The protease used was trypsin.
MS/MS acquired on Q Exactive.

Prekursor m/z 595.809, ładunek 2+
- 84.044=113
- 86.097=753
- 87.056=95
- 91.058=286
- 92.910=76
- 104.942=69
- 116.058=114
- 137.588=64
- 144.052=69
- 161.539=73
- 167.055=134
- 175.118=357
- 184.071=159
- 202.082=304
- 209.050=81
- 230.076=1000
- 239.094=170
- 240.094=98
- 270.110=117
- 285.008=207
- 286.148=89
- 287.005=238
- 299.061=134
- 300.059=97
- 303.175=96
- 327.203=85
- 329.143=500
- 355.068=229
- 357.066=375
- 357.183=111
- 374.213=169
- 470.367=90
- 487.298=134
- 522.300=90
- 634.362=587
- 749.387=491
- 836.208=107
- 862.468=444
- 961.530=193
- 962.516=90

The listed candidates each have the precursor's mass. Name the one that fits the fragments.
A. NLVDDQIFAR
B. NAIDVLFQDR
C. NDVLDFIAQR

C fits best. Tally of matched b and y ions: 4 for A, 1 for B and 10 for C.

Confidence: 0.99
Fragment matches:
230.08 b2
86.10 imm. L/I
634.36 y5
329.14 b3
749.39 y6
862.47 y7
175.12 y1
202.08 a2
961.53 y8
374.21 y3
487.30 y4
84.04 imm. Q-17
357.18 y3-17
303.18 y2
87.06 a1
286.15 y2-17